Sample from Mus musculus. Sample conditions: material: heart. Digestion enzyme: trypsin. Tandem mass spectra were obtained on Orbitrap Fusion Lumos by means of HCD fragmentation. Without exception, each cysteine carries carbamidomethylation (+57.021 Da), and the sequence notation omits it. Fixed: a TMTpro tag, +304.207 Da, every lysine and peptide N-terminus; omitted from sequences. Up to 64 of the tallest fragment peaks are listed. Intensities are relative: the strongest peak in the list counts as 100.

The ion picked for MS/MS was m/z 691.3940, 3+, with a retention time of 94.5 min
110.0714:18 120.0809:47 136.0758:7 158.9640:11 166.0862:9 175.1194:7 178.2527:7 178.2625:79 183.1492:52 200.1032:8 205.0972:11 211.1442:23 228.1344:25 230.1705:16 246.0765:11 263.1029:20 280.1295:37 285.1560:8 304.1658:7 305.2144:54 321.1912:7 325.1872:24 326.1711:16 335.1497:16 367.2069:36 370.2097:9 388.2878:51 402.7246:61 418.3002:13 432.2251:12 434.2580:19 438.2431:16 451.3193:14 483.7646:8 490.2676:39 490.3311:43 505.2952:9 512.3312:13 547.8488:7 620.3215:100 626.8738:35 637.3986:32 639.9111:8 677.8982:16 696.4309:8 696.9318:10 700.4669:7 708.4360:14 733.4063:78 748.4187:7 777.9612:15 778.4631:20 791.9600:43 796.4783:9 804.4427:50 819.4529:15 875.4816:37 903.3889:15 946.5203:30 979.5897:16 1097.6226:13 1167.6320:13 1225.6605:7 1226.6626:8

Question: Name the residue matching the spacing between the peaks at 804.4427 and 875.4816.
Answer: A difference of 71.0389 is observed; it matches alanine (A), residue mass 71.0371.

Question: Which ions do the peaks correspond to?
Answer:
120.0809 → immonium F
166.0862 → y1
263.1029 → y2-NH3
280.1295 → y2
305.2144 → cleaved tag
325.1872 → internal PIN
434.2580 → b1
490.2676 → y4
505.2952 → b2
620.3215 → b3
637.3986 → internal FGK
700.4669 → internal GKPI
708.4360 → internal AFGK
733.4063 → b4
791.9600 → b10++
804.4427 → b5
875.4816 → b6
946.5203 → b7
979.5897 → y6

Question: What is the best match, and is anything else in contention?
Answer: EAN(+0.98)LAAAFGKPINF
Confidence: very high

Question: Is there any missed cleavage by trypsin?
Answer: Zero missed sites.

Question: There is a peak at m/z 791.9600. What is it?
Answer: The ion b10++ accounts for m/z 791.9600: the first 10 residues (EANLAAAFGK), charge 2+.

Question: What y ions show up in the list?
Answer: y1, y2, y4 and y6.